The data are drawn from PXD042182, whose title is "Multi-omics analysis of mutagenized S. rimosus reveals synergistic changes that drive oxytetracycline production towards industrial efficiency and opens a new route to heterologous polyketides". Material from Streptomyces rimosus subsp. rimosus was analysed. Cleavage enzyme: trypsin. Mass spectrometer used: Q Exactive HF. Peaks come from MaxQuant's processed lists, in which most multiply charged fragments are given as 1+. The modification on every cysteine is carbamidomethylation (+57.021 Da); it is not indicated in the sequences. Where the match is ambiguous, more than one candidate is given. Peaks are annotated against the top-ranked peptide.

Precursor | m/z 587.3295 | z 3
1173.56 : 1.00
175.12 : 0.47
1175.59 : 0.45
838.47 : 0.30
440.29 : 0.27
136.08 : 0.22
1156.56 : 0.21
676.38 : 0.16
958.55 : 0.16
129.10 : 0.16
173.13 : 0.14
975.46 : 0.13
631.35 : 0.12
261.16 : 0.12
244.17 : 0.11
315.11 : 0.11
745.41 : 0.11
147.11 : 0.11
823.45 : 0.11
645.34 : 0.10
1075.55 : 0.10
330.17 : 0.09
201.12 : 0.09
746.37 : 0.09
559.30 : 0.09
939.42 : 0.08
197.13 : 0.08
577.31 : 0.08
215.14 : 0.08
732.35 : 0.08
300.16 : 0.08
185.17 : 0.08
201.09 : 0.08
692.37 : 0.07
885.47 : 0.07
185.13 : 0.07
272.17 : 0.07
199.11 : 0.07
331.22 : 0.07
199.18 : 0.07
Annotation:
- y1-H2O, 129.10
- y1, 147.11
- y4, 440.29
- b6-H2O, 559.30
- b6, 577.31
- b7, 676.38
- b8, 823.45
- y8, 838.47
Possible identities:
1. HGIPATVFVPETAPPVK (highly likely, 90%)
PTMs: none | Theoretical neutral mass: 1758.9669 Da | Backbone bonds with an ion: 6 of 16 | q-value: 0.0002 | From protein: Phenylserine dehydratase (psdht, A0ABY3ZDT4) | Protein positions: 93-109 | Residues whose order the peaks leave open: H1-T6, P10-A13, P14-V16